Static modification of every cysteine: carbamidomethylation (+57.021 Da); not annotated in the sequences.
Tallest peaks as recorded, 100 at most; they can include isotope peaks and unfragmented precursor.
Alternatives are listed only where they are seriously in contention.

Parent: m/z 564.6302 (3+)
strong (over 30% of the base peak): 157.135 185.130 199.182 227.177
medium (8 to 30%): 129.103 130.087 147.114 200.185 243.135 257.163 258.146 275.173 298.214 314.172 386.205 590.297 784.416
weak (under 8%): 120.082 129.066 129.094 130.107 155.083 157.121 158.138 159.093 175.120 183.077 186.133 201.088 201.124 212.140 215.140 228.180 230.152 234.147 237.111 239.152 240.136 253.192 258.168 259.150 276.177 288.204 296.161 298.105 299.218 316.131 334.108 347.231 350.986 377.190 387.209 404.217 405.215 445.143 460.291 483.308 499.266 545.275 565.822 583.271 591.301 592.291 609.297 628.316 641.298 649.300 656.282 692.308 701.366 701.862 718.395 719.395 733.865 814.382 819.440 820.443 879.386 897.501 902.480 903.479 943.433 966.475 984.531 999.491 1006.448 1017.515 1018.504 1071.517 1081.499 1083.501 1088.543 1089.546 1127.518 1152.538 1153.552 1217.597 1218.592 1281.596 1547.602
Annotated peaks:
199.182 → a2
157.135 → int. LA-CO
227.177 → b2
185.130 → int. LA
129.103 → y1-H2O
258.146 → y2-NH3
590.297 → y4
147.114 → y1
275.173 → y2
314.172 → int. ALE
200.185 → a2 M+1
257.163 → y2-H2O
130.087 → y1-NH3
386.205 → y3-H2O
298.214 → b3
243.135 → int. LE
591.301 → y4 M+1
902.480 → y7-CH4SO
718.395 → y5
819.440 → y6
966.475 → y7
1088.543 → y9-CH4SO
215.140 → int. LE-CO
228.180 → b2 M+1
1089.546 → y9-CH4SO M+1
404.217 → y3
1081.499 → y8
1152.538 → y9
820.443 → y6 M+1
719.395 → y5 M+1
186.133 → int. LA M+1
158.138 → int. LA-CO M+1
903.479 → y7-CH4SO M+1
183.077 → int. EA-H2O
259.150 → y2-NH3 M+1
387.209 → y3-H2O M+1
316.131 → int. WE
276.177 → y2 M+1
201.088 → int. EA
545.275 → int. TKWE
641.298 → y10^2+
130.107 → y1-H2O M+1
159.093 → imm. W
212.140 → int. TK-H2O
334.108 → int. ADM(ox)
701.366 → y5-NH3
1281.596 → y10
258.168 → y2-H2O M+1
296.161 → int. ALE-H2O
609.297 → y10-CH4SO^2+
299.218 → b3 M+1
377.190 → int. M(ox)TK
230.152 → int. TK
Shortlist:
1. ILALEADM(ox)TKWEQK (prob. 99%)
Calculated mass: 1690.8600 Da; Share of listed intensity explained: 80%; Residues whose order the peaks leave open: none

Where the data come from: Sample organism: Homo sapiens. Protein digestion was performed with trypsin. Note that fragmentation was by HCD.